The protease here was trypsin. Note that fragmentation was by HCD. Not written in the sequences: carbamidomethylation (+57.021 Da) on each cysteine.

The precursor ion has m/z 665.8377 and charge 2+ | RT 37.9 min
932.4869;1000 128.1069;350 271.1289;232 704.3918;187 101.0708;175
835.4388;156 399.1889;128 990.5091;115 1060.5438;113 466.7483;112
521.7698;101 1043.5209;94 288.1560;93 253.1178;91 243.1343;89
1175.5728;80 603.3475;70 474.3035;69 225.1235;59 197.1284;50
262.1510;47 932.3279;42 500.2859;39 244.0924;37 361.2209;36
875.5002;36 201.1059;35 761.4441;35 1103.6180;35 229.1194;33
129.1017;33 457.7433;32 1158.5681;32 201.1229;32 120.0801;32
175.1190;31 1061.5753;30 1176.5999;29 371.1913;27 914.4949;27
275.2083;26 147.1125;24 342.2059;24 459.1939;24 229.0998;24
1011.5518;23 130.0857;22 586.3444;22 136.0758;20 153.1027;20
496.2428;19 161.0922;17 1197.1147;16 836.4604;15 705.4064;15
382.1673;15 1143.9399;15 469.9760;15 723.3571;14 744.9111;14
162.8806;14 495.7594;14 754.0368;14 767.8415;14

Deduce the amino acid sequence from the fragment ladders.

The 2+ precursor ion, m/z 665.8377, has neutral mass 1329.661 Da.

y fragments, read from the C-terminus, starting with one water and one proton (19.018):
y1 175.1190: +156.1012 = R
y2 262.1510: +87.0320 = S
y3 361.2209: +99.0699 = V
y4 474.3035: +113.0826 = L/I
y5 603.3475: +129.0440 = E
y6 704.3918: +101.0443 = T
y7 835.4388: +131.0470 = M
y8 932.4869: +97.0481 = P
y9 1060.5438: +128.0569 = Q
y10 1175.5728: +115.0290 = D
Step from the last y ion to MH+: 155.10 = L/I with the terminal +42.01

b ions: N-terminus first, starting mass one proton (1.007):
b? 271.1289: +270.1216 = a gap of unknown composition
b? 399.1889: +128.0600 = Q
b? 496.2428: +97.0539 = P

Spectrum assigned to [Acetyl]-LDQPMTEIVSR (calc. 1329.660 Da). Telling L from I takes more than these masses.

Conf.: very strong, 99%
Identified fragments: 101.0708 imm(Q) | 128.1069 a1 | 175.1190 y1 | 201.1059 PM-CO internal | 229.0998 PM internal | 243.1343 a2 | 244.0924 DQ internal | 253.1178 b2-H2O | 262.1510 y2 | 271.1289 b2 | 361.2209 y3 | 371.1913 a3 | 399.1889 b3 | 457.7433 y8-H2O^2+ | 459.1939 PMTE internal | 466.7483 y8^2+ | 474.3035 y4 | 496.2428 b4 | 521.7698 y9-H2O^2+ | 603.3475 y5 | 704.3918 y6 | 835.4388 y7 | 932.4869 y8 | 1043.5209 y9-NH3 | 1060.5438 y9 | 1175.5728 y10